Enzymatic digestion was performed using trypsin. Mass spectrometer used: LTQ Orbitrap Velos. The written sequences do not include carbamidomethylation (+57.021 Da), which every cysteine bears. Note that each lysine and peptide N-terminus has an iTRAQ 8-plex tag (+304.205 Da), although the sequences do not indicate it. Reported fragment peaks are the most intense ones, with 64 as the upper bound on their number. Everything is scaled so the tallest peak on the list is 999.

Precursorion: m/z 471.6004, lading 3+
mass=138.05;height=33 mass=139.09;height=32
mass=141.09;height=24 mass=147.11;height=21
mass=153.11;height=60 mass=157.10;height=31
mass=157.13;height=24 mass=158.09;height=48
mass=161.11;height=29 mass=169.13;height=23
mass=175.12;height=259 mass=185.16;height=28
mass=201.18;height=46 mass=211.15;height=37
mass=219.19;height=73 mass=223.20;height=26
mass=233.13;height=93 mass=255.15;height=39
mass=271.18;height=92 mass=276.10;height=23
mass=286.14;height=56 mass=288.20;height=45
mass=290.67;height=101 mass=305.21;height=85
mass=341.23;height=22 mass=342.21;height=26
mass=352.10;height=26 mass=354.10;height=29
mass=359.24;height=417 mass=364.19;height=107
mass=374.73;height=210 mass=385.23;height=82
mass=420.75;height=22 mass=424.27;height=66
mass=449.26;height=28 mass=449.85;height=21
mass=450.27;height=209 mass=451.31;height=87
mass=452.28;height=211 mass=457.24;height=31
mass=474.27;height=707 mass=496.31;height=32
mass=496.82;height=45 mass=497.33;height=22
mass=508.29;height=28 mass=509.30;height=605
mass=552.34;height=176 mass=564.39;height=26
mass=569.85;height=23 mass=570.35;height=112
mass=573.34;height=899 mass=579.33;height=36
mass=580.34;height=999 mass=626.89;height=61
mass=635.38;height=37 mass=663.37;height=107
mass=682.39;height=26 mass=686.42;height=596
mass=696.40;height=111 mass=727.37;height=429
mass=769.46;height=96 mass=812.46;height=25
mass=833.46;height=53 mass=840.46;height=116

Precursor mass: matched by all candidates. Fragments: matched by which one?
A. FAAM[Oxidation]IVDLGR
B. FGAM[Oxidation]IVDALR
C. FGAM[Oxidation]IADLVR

B, which is FGAM[Oxidation]IVDALR. Match counts for b and y ions: 2 for A, 12 for B and 9 for C.

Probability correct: 99%
Annotation: 158.09 y1-17, 175.12 y1, 271.18 y2-17, 276.10 internal GAM[Oxidation], 286.14 internal VDA, 288.20 y2, 342.21 y3-17, 359.24 y3, 450.27 prec-64^3, 452.28 b1, 457.24 y4-17, 474.27 y4, 509.30 b2, 552.34 a3, 573.34 y5, 580.34 b3, 663.37 b4-64, 686.42 y6, 727.37 b4, 769.46 y7-64, 812.46 a5, 833.46 y7, 840.46 b5